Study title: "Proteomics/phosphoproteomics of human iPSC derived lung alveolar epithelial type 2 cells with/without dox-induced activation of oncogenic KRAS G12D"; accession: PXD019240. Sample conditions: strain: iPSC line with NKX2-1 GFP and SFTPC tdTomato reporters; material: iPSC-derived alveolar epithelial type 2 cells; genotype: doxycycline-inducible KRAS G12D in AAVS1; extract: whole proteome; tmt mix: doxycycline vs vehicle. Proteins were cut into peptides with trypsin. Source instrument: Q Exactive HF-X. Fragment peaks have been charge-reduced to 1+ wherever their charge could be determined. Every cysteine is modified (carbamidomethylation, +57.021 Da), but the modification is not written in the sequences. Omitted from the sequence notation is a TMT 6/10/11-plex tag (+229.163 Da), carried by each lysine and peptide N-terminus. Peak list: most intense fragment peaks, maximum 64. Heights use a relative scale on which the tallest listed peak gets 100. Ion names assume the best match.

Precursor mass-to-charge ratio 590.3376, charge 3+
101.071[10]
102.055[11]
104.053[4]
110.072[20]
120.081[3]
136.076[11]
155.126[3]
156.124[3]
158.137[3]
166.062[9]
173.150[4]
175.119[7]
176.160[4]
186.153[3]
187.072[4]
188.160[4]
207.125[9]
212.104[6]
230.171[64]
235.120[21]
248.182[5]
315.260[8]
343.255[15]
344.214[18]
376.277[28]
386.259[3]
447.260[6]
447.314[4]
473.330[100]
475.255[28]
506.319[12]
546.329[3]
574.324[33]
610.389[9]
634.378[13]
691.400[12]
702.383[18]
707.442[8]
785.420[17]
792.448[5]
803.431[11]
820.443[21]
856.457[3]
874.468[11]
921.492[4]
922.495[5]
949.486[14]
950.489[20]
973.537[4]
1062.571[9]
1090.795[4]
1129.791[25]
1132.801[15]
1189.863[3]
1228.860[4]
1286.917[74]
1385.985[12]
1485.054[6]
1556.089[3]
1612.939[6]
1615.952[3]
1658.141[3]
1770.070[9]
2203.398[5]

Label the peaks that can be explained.
imm Q (101.07), imm E (102.06), imm H (110.07), imm Y (136.08), tag ion (230.17), a1 (315.26), b1 (343.26), y1 (376.28), y2 (473.33), b2 (506.32), y3 (610.39), b3 (634.38), b4 (691.40), y4 (707.44), a5 (792.45), b5 (820.44), a6 (921.49), b6 (949.49), b7 (1062.57)

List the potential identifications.
* IYQGEELPHPK: 99%

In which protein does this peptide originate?
Atlastin-1 (ATL1, Q8WXF7), residues 335 to 345 (other genes whose proteins hold it: 1).